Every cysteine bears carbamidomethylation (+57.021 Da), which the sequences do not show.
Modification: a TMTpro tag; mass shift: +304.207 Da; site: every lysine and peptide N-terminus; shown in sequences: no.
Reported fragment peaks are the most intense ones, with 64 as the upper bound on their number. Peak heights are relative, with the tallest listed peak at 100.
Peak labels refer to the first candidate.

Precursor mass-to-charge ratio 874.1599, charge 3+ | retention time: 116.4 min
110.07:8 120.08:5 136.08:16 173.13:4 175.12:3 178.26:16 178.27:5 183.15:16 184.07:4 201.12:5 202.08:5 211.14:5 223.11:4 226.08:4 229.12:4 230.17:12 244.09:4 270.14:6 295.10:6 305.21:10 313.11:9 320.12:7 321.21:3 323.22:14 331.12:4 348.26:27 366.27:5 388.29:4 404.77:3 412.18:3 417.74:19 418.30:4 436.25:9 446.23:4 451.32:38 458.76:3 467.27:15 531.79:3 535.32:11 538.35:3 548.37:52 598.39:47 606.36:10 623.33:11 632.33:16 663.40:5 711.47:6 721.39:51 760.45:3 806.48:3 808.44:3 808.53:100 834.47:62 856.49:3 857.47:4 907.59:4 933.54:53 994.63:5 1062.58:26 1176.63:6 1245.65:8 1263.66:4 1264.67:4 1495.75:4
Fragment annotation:
y4: 808.53
b5: 834.47
b6: 933.54
b4: 721.39
y2: 598.39
y1: 451.32
b7: 1062.58
PI-CO internal: 183.15
imm. Y: 136.08
b2: 535.32
tag ion: 305.21
b3: 606.36
ENS-H2O internal: 313.11
b1: 436.25
b9-H2O: 1245.65
b8: 1176.63
y3: 711.47
y6: 994.63
imm. F: 120.08
PI internal: 211.14
NS internal: 202.08
SI internal: 201.12
y5: 907.59
DL internal: 229.12
SI-CO internal: 173.13
NS-H2O internal: 184.07
EN-H2O internal: 226.08
b9 isotope: 1264.67
EN internal: 244.09
ENS internal: 331.12
b9: 1263.66
b11-H2O: 1495.75
y4(2+): 404.77
a5: 806.48
Best candidate: MVADLVENSYSISVPIFK (prob. 0.99)
Modified residues: only the fixed ones
Monoisotopic mass: 2619.4479 Da
Error: +3.8 ppm
Backbone bonds with an ion: 15 of 17
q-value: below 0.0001
Organism: Mus musculus
Observed mass: 2619.458 Da
Order not shown by the fragments: Y10-I12

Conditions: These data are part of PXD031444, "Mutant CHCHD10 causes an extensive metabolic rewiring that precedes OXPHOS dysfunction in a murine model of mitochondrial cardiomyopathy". Biological source: Mus musculus. Protein digestion was performed with trypsin. Mass spectrometer Orbitrap Fusion Lumos, fragmentation HCD.